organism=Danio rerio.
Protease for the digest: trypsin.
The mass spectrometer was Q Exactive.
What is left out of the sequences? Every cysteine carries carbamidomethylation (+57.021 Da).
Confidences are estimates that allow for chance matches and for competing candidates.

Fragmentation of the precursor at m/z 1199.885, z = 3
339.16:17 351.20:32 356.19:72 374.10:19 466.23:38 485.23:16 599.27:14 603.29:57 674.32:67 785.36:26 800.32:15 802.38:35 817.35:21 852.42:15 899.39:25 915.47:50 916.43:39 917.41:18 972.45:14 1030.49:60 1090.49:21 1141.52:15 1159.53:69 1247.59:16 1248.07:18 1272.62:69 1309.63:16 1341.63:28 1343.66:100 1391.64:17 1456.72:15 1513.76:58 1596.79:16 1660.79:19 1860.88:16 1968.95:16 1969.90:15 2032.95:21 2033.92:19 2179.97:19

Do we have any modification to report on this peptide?
Reportable modification: yes; oxidation on M6 and oxidation on M20.

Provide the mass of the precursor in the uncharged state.
Neutral mass: 3596.633 Da; formula: (m/z − 1.00728) × 3.

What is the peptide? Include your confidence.
1. NQLQDM[+15.9949]AVSTGGTVFGDEAM[+15.9949]GLALEDIQAHDFGK: 0.99

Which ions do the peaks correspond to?
1343.66 (y12), 356.19 (b3), 1159.53 (y10), 1272.62 (y11), 674.32 (y6), 1030.49 (y9), 1513.76 (y14), 603.29 (y5), 915.47 (y8), 916.43 (b8), 466.23 (y4), 802.38 (y7), 351.20 (y3), 1341.63 (y26^2), 785.36 (y7-NH3), 899.39 (b8-NH3), 817.35 (b7), 1090.49 (y20^2), 2032.95 (y19), 1660.79 (y15), 2179.97 (y20), 339.16 (b3-NH3), 1596.79 (y15-CH4SO), 1860.88 (y17), 485.23 (int QLQD), 1247.59 (y24^2), 1141.52 (y10-H2O), 1456.72 (y13), 800.32 (b7-NH3), 852.42 (b8-CH4SO), 599.27 (b5)

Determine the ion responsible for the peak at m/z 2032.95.
m/z 2032.95 represents y19, namely the last 19 residues (GDEAMGLALEDIQAHDFGK), charge 1+.

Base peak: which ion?
The signal at m/z 1343.66 is annotated y12: the last 12 residues (ALEDIQAHDFGK), charge 1+.

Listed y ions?
y3, y4, y5, y6, y7, y8, y9, y10, y11, y12, y13, y14, y15, y17, y19, y20, y24 and y26.

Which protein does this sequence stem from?
60 kDa heat shock protein, mitochondrial (hspd1, Q803B0), residues 311 to 344.